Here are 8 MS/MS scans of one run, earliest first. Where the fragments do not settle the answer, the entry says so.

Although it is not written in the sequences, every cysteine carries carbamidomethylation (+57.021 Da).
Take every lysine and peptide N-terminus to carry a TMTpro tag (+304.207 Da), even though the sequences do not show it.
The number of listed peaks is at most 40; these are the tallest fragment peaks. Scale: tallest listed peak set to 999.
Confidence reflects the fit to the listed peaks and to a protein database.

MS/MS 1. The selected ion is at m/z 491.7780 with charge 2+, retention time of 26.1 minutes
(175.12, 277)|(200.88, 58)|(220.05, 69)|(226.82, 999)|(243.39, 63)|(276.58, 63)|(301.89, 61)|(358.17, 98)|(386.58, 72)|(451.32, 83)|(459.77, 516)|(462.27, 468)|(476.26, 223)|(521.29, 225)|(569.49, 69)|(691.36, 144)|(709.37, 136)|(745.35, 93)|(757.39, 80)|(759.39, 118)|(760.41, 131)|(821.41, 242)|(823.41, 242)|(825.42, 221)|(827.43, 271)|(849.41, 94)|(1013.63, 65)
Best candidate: no peptide assigned

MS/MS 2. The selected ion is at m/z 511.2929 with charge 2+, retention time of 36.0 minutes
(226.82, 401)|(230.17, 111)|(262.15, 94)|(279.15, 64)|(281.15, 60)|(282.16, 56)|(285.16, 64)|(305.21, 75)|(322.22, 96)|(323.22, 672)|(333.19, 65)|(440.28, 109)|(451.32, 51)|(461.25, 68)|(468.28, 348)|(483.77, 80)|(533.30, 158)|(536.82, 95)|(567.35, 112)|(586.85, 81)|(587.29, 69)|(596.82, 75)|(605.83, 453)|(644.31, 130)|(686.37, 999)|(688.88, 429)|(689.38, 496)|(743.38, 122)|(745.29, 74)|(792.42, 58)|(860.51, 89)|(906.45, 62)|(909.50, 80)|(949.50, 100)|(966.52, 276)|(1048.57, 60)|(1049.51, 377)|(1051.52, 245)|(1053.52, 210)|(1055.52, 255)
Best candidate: no confident match

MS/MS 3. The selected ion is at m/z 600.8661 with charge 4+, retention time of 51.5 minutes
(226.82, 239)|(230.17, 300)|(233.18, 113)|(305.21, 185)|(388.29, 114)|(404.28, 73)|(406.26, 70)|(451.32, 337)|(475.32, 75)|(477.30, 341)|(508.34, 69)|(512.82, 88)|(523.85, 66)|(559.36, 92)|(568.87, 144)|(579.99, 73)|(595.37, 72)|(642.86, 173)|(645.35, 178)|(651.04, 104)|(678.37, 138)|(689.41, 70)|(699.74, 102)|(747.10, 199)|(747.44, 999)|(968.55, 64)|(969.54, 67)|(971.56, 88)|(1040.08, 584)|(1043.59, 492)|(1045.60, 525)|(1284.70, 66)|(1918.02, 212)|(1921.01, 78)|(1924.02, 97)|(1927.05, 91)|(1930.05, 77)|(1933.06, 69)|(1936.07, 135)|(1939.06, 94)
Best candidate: unknown

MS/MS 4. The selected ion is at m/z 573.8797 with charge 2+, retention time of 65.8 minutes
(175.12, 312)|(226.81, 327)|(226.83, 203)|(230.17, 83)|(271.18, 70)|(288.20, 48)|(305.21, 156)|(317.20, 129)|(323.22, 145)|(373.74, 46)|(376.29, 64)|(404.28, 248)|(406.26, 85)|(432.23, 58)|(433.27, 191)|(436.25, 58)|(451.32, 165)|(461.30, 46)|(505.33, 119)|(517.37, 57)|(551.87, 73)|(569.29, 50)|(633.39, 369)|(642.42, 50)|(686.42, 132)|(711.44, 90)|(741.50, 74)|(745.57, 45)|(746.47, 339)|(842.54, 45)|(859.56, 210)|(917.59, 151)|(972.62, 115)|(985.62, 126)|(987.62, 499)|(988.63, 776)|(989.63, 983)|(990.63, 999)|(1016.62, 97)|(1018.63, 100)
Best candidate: TVQILIR
Estimated confidence: fairly confident, 90%
Other contenders: none close
Modifications: only the fixed ones
Protein match: Single-stranded-DNA-specific exonuclease RecJ (recJ, Q6MKZ4)
Position in protein: 563-569
Explained peaks:
- b(3), 633.39
- b(4), 746.47
- y(1), 175.12
- b(5), 859.56
- cleaved tag, 305.21
- b(2), 505.33
- b(1), 406.26
- y(6), 741.50
- y(2)-NH3, 271.18
- y(5), 642.42
- y(2), 288.20

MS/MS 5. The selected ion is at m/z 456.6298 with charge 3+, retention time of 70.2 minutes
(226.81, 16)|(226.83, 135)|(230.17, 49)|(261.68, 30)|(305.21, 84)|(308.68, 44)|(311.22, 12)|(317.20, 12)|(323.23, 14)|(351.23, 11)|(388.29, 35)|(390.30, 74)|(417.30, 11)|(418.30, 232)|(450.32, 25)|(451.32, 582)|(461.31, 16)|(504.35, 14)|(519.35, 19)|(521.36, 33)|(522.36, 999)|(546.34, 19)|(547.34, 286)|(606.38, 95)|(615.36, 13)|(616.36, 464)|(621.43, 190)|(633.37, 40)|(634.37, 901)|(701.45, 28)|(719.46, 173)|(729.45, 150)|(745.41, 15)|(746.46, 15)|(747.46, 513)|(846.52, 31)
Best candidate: IESLVAK
Estimated confidence: leaning, 80%
Other contenders: none close
Explained peaks:
- y(2), 522.36
- b(3), 634.37
- y(1), 451.32
- b(4), 747.46
- b(3)-H2O, 616.36
- b(2), 547.34
- b(1), 418.30
- y(3), 621.43
- a(4), 719.46
- b(4)-H2O, 729.45
- a(3), 606.38
- cleaved tag, 305.21
- a(1), 390.30
- b(5), 846.52
- y(2)²⁺, 261.68
- a(2), 519.35
- y(2)-H2O, 504.35
- y(3)²⁺, 311.22

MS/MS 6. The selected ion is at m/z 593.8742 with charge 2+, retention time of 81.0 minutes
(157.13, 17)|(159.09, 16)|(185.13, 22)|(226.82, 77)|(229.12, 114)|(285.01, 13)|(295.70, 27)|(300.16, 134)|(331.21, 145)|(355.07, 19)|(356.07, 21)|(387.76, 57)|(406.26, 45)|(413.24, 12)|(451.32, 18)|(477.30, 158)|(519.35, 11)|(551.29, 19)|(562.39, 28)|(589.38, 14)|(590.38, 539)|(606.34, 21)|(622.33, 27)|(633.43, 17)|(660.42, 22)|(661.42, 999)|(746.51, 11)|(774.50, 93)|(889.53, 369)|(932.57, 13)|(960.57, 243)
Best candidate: unknown

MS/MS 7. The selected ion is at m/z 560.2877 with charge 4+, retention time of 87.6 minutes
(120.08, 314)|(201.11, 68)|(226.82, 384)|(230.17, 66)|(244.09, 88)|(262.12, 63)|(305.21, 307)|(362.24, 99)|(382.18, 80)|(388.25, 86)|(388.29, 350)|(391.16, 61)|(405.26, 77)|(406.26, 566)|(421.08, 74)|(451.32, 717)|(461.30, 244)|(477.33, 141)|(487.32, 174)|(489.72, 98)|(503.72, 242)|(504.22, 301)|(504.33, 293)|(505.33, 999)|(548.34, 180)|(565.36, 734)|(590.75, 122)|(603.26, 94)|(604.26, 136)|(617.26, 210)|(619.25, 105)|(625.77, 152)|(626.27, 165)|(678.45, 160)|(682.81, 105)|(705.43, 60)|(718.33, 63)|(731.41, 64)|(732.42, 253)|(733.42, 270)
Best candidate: unidentified

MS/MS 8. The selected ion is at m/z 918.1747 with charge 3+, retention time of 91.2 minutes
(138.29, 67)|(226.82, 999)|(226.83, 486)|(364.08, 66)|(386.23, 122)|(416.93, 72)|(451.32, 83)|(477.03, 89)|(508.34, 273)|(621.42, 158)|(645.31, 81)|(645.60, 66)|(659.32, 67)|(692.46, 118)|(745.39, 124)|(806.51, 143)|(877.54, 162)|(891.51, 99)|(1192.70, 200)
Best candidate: no reliable match

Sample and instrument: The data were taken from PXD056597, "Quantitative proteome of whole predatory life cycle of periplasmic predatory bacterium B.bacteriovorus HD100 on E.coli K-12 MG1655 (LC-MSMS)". Sample origin: Bdellovibrio bacteriovorus HD100. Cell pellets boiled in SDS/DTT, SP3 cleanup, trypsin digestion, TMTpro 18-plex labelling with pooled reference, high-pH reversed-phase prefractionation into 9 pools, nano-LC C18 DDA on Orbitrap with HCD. Sample details: strain: HD100 and K-12 MG1655; material: cell pellet; genotype: wild type; medium: Ca/HEPES buffer. Proteins were subjected to digestion with trypsin. Recorded on Orbitrap Fusion Lumos.